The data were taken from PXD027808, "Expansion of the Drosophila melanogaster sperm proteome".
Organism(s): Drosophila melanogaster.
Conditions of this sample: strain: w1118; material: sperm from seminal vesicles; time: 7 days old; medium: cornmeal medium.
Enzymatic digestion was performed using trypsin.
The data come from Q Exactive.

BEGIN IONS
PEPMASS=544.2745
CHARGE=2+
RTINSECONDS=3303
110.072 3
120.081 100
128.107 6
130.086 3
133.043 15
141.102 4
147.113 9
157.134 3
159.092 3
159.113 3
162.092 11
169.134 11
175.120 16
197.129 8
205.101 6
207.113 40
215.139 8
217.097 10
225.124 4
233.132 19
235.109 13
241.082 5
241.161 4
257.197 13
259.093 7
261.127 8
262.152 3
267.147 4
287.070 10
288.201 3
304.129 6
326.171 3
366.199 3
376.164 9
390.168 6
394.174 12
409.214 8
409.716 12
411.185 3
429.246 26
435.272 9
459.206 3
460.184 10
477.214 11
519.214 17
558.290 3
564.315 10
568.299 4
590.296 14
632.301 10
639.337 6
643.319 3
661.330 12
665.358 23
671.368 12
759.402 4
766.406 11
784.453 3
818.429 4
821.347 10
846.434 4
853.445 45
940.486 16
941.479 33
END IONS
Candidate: FSSTTEFLR - very high
Modifications: none
Calculated mass: 1086.5346 Da
Error: -0.1 ppm
Matched intensity: 42%
Precursor neutral mass: 1086.534 Da
Residues whose order the peaks leave open: none
Ions assigned: 175.120 = y1 +R | 288.201 = y2 +L | 435.272 = y3 +F | 564.315 = y4 +E | 665.358 = y5 +T | 766.406 = y6 +T | 853.445 = y7 +S | 940.486 = y8 +S | 235.109 = b2 +FS | 217.097 = b2-H2O | 304.129 = b3-H2O | 207.113 = a2 | 120.081 = imm. F